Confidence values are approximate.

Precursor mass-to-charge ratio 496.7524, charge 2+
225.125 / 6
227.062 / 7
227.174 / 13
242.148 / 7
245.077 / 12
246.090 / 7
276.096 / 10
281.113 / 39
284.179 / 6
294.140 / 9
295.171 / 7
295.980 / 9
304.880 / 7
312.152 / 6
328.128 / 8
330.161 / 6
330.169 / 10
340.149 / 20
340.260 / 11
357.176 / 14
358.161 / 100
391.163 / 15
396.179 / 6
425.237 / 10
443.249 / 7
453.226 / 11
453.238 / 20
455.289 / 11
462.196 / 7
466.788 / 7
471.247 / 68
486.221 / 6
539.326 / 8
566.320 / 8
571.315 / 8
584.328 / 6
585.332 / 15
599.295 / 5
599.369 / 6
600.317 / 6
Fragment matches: 227.174: internal LL | 242.148: internal LQ | 245.077: b_2 | 281.113: y_2 | 330.169: a_3 | 340.149: b_3-H2O | 340.260: internal LLL | 357.176: internal LQD | 358.161: b_3 | 391.163: y_3-H2O | 443.249: a_4 | 453.238: b_4-H2O | 455.289: internal DLLL | 471.247: b_4 | 566.320: b_5-H2O | 584.328: b_5
Match: EDLLLQDF
Estimated probability: 0.99
Molecular formula: C45H69N9O16; Theoretical neutral mass: 991.4862 Da; Mass error: +4.0 ppm; Share of listed intensity explained: 66%; Taxon: Mus musculus; Order not fixed by the main ion series: E1-D2, D7-F8

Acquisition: Origin (species): Mus musculus. Sample conditions: material: plasma; extract: endogenous peptide extract. Sample preparation did not include digestion with a protease. Instrument used: timsTOF HT.